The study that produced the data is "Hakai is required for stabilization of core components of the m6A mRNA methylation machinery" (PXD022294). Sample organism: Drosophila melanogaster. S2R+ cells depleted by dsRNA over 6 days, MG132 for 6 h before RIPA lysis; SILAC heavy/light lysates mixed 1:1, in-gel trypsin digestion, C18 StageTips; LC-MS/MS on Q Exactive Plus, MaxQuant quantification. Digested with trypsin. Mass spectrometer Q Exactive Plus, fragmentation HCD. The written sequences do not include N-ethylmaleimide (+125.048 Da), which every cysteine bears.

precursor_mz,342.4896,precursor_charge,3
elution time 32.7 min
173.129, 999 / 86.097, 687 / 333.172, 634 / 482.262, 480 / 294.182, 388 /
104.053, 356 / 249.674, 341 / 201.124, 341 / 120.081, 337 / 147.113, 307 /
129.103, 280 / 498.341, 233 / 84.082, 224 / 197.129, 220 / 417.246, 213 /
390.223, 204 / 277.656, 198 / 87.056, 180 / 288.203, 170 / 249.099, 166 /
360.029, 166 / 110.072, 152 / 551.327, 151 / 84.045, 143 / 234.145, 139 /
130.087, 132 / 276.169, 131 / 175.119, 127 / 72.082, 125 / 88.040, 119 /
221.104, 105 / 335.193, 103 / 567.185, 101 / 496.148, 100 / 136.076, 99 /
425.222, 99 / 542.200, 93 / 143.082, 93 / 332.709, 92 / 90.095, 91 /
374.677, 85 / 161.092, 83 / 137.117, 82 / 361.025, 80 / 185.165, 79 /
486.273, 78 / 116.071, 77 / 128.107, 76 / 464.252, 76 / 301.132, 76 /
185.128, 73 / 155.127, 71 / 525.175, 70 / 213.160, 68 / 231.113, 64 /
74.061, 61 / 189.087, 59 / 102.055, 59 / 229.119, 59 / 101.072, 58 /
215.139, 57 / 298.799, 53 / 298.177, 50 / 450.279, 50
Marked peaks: 147.11 y1 +K, 74.06 y1++, 294.18 y2 +F, 425.22 y3 +M, 374.68 y6++ +HDA, 129.10 y1-H2O, 130.09 y1-NH3, 276.17 y2-H2O, 87.06 a1, 84.08 Imm-K-NH3, 88.04 Imm-D, 104.05 Imm-M, 110.07 Imm-H, 120.08 Imm-F, 136.08 Imm-Y
Putative IDs:
- NYHDAMFK: very strong
Chemical formula: C46H64N12O13S | Monoisotopic mass: 1024.4437 Da | Cleavages seen: 4 of 7 | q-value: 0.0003 | Protein match: Eukaryotic translation initiation factor 3 subunit L (eIF3l, Q9VTU4) | Protein's organism: Drosophila melanogaster | Order taken from the database: N1-Y2, H3-A5